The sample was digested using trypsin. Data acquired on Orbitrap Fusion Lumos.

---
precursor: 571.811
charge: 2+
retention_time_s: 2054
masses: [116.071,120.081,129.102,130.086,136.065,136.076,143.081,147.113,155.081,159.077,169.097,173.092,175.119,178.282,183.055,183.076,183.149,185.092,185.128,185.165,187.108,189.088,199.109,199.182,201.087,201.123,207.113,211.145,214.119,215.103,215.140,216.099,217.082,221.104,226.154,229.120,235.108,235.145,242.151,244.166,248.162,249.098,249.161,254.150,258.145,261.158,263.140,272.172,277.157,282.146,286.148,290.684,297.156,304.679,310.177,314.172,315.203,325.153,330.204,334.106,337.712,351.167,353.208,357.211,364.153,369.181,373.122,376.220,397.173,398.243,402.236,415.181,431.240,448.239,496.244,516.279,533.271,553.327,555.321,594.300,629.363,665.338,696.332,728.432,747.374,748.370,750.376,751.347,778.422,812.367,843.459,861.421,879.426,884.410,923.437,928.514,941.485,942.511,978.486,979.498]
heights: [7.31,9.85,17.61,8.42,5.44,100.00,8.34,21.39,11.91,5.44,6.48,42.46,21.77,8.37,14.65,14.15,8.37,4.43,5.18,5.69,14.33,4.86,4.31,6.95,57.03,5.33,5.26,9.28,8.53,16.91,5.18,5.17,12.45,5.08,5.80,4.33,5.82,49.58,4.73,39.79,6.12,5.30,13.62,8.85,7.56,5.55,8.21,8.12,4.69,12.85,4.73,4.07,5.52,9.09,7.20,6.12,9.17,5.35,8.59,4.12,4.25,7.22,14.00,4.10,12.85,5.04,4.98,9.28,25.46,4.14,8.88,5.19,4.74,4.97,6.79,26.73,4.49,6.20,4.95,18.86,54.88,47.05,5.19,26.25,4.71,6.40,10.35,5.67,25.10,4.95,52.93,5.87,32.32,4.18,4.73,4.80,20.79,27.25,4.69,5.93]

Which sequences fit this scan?
EAVDVINSAPK
Posterior probability: 99%

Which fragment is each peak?
129.102 y1-H2O; 130.086 y1-NH3; 147.113 y1; 173.092 a2; 183.076 b2-H2O; 201.087 b2; 226.154 y2-H2O; 244.166 y2; 282.146 b3-H2O; 314.172 VDV internal; 315.203 y3; 397.173 b4-H2O; 402.236 y4; 415.181 b4; 496.244 b5-H2O; 516.279 y5; 629.363 y6; 728.432 y7; 843.459 y8; 978.486 b10-H2O

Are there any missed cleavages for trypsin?
It has none.

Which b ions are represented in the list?
b2 and b4.

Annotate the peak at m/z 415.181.
The ion observed at m/z 415.181 is b4. It represents the first 4 residues (EAVD), charge 1+.